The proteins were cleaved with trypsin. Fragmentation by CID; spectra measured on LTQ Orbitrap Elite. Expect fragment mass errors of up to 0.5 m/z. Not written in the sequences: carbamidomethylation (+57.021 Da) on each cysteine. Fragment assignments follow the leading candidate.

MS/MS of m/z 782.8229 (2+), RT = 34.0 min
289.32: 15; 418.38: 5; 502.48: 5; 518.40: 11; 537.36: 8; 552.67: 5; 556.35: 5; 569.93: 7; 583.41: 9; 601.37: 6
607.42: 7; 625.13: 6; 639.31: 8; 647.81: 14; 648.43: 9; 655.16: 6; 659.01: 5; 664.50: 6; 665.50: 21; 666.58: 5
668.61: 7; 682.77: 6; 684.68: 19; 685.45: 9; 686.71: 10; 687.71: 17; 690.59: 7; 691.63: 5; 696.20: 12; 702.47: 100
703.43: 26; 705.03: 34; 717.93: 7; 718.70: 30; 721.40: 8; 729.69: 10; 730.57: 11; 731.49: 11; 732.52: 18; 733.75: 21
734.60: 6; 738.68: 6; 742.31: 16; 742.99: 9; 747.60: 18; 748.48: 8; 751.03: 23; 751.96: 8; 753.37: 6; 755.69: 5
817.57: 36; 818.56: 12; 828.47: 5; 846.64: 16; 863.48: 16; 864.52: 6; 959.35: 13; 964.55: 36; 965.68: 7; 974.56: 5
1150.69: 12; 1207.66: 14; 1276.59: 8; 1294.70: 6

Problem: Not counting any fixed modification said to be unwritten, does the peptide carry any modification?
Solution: Yes, the peptide has oxidation on M7.

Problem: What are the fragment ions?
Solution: 289.32 y2, 518.40 y4, 702.47 y6, 817.57 y7, 964.55 y8, 1150.69 y9, 1207.66 y10, 1294.70 y11, 705.03 y12^2, 601.37 b6, 748.48 b7, 863.48 b8, 1276.59 b12, 583.41 b6-H2O, 731.49 b7-NH3, 703.43 y6+i, 818.56 y7+i, 864.52 b8+i, 965.68 y8+i

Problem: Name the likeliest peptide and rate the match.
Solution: GVNSGWM[+15.9949]DPSNDNR
ID confidence: 0.99

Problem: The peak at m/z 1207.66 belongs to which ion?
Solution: m/z 1207.66 = y10; the last 10 residues (GWMDPSNDNR), charge 1+.

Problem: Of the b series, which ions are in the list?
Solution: b6, b7, b8 and b12.